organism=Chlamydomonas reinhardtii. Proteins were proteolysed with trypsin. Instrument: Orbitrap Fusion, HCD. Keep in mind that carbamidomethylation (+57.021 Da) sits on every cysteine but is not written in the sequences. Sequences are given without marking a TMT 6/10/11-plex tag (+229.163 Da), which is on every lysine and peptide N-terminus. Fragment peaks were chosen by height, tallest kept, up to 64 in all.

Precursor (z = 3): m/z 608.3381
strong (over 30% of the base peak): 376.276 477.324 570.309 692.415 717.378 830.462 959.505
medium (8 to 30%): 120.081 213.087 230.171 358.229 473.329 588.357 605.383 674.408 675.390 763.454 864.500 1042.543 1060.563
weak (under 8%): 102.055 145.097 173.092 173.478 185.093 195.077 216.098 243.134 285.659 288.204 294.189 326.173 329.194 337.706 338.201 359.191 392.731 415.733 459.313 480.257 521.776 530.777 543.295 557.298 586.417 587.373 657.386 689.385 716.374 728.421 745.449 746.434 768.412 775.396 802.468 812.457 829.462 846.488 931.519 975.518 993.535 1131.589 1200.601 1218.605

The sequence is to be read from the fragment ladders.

The precursor's neutral mass is 1821.992 Da, given m/z 608.3381 and charge 3+.

y ladder from the C-terminus, baseline water + proton = 19.018:
y1 376.276: +357.258 = K(+229.16)
y2 477.324: +101.048 = T
y3 605.383: +128.059 = Q
y4 692.415: +87.032 = S
y5 763.454: +71.039 = A
y6 864.500: +101.046 = T
y7 993.535: +129.035 = E
Gap from the last y ion to MH+: 829.46 = a gap, left open

The b-ion series, read from the N-terminus, with a start of 1.007 (one proton):
b1 358.229: +357.222 = Q with the terminal +229.16
b3 570.309: +212.080 = possibly D + P
b4 717.378: +147.069 = F
b5 830.462: +113.084 = L/I
b6 959.505: +129.043 = E
b8 1131.589: +172.084 = possibly A + T

Partial sequence: Q[gap 212.080]FLETASQTK. Any L could be I.

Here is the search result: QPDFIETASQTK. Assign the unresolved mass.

- PD: calculated 212.080, observed 212.080
The peptide's calculated mass is 1821.988 Da.

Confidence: very high, 99%
Annotation:
102.055: E immonium
120.081: F immonium
145.097: internal TA-CO
173.092: internal TA
185.093: internal PD-CO
213.087: internal PD
216.098: internal SQ
230.171: intact tag
243.134: internal IE
294.189: y3-H2O++
337.706: y4-H2O++
338.201: y4-NH3++
358.229: b1+
376.276: y1+
459.313: y2-H2O+
477.324: y2+
570.309: b3+
587.373: y3-H2O+
588.357: y3-NH3+
605.383: y3+
674.408: y4-H2O+
675.390: y4-NH3+
689.385: a4+
692.415: y4+
717.378: b4+
763.454: y5+
802.468: a5+
812.457: b5-H2O+
830.462: b5+
846.488: y6-H2O+
864.500: y6+
959.505: b6+
993.535: y7+
1042.543: b7-H2O+
1131.589: b8+
1200.601: b9-H2O+